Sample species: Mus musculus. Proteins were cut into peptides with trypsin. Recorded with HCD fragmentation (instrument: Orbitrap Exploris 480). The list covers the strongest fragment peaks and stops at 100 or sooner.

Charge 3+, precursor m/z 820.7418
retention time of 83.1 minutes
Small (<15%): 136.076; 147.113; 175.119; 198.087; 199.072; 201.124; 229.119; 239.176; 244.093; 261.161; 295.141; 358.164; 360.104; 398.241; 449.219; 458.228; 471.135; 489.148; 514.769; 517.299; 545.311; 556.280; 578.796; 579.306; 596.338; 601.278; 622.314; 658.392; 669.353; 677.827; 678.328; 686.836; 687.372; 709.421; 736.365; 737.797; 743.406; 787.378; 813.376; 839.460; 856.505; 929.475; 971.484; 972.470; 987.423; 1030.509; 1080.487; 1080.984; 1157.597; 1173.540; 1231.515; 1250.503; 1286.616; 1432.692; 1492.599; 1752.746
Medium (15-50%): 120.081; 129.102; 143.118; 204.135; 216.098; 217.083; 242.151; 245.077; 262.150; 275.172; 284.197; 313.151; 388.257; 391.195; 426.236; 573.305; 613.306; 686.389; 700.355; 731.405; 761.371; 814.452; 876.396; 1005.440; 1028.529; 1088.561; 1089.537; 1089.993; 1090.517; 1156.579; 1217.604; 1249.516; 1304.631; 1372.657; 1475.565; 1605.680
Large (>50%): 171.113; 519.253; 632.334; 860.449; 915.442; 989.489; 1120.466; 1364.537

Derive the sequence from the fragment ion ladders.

Precursor: m/z 820.7418; charge: 3+; neutral mass: 2459.204 Da.

y ladder, starting at 19.018 for water plus a proton, read from the C-terminus:
y1 175.119: +156.101 = R
y2 262.150: +87.031 = S
y3 391.195: +129.045 = E
y4 519.253: +128.058 = Q
y5 632.334: +113.081 = L/I
y6 731.405: +99.071 = V
y7 860.449: +129.044 = E
y8 989.489: +129.040 = E
y9 1088.561: +99.072 = V
y10 1217.604: +129.043 = E
y11 1304.631: +87.027 = S
y12 1432.692: +128.061 = Q
Last y -> MH+ (whole peptide): 1027.52 = a stretch of undetermined residues

b ladder, starting at 1.007 for a proton, read from the N-terminus:
b? 601.278: +600.271 = a stretch of undetermined residues
b? 700.355: +99.077 = V
b? 787.378: +87.023 = S
b? 915.442: +128.064 = Q
b? 1028.529: +113.087 = L/I
b? 1156.579: +128.050 = Q
b? 1372.657: +216.078 = a gap that fits D + T, or E + S (order open)

That gives [600.271 Da]VSQLQSEVEEVLQESR; these steps do not settle the rest. L = Leu or Ile.

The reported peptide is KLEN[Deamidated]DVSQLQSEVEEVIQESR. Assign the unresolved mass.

600.271 = KLEN[Deamidated]D (calculated 600.276)
Peptide mass: 2459.203 Da (calculated).

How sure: fairly confident, 95%
Annotation:
175.119: y1
262.150: y2
360.104: int EN[Deamidated]D
391.195: y3
449.219: b8-H2O++
458.228: b8++
514.769: b9++
519.253: y4
578.796: b10++
601.278: b5
613.306: b11-H2O++
622.314: b11++
632.334: y5
677.827: b12-H2O++
678.328: b12-NH3++
686.836: b12++
700.355: b6
731.405: y6
736.365: b13++
787.378: b7
860.449: y7
915.442: b8
971.484: b17++
972.470: y8-NH3
989.489: y8
1028.529: b9
1088.561: y9
1156.579: b10
1217.604: y10
1286.616: y11-H2O
1304.631: y11
1372.657: b12
1432.692: y12